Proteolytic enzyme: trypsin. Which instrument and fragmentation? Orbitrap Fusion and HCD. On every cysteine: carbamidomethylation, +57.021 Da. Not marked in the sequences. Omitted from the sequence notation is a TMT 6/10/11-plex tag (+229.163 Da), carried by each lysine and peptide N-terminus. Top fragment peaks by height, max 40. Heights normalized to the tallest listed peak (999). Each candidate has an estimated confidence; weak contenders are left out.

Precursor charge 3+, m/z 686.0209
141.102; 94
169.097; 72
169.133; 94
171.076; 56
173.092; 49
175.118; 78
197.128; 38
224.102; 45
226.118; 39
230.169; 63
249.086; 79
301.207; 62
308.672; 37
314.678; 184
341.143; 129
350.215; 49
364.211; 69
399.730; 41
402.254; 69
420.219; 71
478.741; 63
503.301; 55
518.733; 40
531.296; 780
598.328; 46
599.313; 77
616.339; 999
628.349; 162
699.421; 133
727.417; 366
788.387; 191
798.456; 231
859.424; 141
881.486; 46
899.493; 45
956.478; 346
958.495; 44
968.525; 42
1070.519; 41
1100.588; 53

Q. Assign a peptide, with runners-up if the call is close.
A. ATEPVATSNPAGDPVGSTR (confidence 0.99)

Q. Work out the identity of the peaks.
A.
ion	m/z
y1	175.118
y4	420.219
y6	616.339
y6++	308.672
y8	788.387
y9	859.424
y10	956.478
y10++	478.741
y11	1070.519
b1	301.207
b2	402.254
b3	531.296
b4	628.349
b5	727.417
b6	798.456
b7	899.493
y6-H2O	598.328
y6-NH3	599.313
b7-H2O	881.486
b8-H2O	968.525
a3	503.301
a5	699.421
internal-PA-CO	141.102
internal-PA	169.097
internal-PV-CO	169.133
internal-AT	173.092
internal-PV	197.128
internal-PAG	226.118
internal-PAGD	341.143
intact tag	230.169

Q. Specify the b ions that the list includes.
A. b1, b2, b3, b4, b5, b6 and b7.

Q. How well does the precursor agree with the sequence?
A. The error is -1.3 ppm relative to the theoretical m/z of 686.0218.

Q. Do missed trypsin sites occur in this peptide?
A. The peptide contains none.

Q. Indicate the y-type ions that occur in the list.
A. y1, y4, y6, y8, y9, y10 and y11.